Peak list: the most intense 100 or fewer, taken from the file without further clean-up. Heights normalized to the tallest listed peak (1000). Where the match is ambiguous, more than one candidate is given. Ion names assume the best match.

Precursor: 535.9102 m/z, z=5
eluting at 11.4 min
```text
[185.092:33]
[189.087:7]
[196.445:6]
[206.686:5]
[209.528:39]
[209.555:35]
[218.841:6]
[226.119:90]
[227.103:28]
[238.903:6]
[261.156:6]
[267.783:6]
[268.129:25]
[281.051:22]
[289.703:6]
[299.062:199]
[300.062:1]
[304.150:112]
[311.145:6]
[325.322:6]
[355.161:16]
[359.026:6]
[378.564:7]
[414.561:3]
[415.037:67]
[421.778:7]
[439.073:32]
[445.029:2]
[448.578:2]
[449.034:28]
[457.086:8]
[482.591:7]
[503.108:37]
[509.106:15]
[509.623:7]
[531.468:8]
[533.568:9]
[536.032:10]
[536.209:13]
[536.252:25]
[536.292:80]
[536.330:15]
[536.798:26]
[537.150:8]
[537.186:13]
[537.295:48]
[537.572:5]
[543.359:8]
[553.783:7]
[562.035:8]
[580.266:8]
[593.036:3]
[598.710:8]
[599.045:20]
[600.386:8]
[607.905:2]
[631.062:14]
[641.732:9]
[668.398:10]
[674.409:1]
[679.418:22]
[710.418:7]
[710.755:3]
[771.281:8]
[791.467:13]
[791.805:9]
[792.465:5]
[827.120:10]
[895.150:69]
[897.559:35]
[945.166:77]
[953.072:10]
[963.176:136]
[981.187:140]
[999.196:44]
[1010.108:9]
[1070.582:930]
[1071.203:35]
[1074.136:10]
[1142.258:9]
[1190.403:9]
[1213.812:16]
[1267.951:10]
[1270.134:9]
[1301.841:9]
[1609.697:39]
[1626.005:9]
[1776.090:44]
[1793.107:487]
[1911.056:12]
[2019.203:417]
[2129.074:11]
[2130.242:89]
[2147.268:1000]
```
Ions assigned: [(304.150, "y3 +PST"), (600.386, "b5"), (543.359, "b9^2"), (1213.812, "b10 +K"), (1793.107, "b15"), (2019.203, "b17 +PE"), (1010.108, "b17^2"), (2147.268, "b18 +Q"), (1074.136, "b18^2"), (791.467, "b20^3 +PQ"), (189.087, "y2-H2O"), (1776.090, "b15-NH3"), (2130.242, "b18-NH3"), (185.092, "int. PS"), (226.119, "int. PQ"), (227.103, "int. EP"), (355.161, "int. EPQ"), (791.805, "b20^3+i")]
Candidates, best first: {"SKQKKKKTKKPKEPQPEQPQPST": 0.60}

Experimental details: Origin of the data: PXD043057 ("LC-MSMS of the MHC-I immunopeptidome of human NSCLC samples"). The sample comes from Homo sapiens. Recorded for this sample: material: lung tumor tissue; clinical group: non-small cell lung carcinoma; extract: MHC class I immunoprecipitation (W6/32), eluted peptides. The samples were not digested with a protease. The spectra were recorded on orbitrap.